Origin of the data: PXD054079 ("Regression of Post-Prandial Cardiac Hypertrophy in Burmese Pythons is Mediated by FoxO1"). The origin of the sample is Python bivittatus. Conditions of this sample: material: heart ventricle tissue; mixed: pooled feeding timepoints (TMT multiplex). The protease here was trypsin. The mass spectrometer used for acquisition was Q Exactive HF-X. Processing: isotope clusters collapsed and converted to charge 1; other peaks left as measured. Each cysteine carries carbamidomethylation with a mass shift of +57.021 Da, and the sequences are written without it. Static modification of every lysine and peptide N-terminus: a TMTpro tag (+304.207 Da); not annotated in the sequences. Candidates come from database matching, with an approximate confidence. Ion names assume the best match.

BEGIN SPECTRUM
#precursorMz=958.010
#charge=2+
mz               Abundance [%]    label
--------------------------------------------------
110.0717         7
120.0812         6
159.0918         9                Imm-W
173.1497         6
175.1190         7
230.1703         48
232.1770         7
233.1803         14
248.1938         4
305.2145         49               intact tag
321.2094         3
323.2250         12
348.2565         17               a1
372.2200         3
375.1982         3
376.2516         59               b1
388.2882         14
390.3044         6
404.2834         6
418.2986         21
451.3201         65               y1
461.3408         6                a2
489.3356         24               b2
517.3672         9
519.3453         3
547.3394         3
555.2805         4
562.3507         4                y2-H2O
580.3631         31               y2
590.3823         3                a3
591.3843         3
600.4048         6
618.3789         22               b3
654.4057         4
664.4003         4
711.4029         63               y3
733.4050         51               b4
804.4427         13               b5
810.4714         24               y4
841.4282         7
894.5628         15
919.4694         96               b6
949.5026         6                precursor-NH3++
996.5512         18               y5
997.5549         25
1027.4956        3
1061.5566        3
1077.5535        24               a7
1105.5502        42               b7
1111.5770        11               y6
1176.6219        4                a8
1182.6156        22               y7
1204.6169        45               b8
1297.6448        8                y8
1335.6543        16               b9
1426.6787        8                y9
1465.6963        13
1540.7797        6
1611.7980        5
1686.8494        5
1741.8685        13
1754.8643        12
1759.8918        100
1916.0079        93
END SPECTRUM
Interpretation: AIEDADWVMEK - 99%
Mods: only the fixed ones
Molecular formula: C73[13C]14H137N15[15N]4O26S
Share of listed intensity explained: 59%
Bond coverage: 10 of 10
Protein: LYR motif-containing protein 9 (LYRM9, A0A9F5JCL9)
Taxon: Python bivittatus